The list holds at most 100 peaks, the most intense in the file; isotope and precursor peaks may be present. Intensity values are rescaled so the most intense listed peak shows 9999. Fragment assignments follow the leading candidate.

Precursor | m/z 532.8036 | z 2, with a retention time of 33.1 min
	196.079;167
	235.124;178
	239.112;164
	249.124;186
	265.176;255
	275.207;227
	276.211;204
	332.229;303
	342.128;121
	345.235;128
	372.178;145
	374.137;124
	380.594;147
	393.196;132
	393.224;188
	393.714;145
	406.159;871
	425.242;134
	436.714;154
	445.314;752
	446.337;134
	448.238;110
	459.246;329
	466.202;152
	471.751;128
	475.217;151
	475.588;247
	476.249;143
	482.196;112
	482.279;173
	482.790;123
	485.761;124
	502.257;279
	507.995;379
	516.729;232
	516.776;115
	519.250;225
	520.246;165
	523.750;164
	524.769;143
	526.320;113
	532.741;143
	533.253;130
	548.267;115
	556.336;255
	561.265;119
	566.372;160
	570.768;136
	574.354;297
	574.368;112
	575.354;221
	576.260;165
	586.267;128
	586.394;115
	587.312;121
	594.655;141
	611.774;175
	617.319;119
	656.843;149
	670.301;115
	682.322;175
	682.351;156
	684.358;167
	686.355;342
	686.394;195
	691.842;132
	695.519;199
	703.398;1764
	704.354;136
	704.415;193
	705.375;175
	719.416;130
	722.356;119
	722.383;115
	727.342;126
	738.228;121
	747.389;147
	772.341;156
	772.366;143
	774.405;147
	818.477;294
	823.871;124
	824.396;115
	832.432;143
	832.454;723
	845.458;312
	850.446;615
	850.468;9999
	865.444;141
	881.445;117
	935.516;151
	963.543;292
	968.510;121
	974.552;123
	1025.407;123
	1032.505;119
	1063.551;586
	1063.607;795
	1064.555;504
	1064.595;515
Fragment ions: {"275.207": "y2", "332.229": "y3", "445.314": "y4", "574.354": "y5", "703.398": "y6", "850.468": "y7", "963.543": "y8", "482.279": "y8²⁺", "832.454": "y7-H2O", "1064.595": "prec", "372.178": "int EEL", "406.159": "int FEE", "575.354": "y5 M+1"}
Proposed sequence: TIFEELGKK
Estimated probability: 0.70
Could also be: TLFEELGKK [0.30]
The sequence fits with Ile and with Leu.
Observed mass: 1063.593 Da

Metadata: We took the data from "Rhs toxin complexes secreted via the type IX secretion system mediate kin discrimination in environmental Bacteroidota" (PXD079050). Material from Chryseobacterium nematophagum was analysed. Sample conditions: material: culture supernatant (secreted proteins); time: overnight culture; extract: TCA precipitation. Proteolysis: trypsin. The instrument used was timsTOF HT.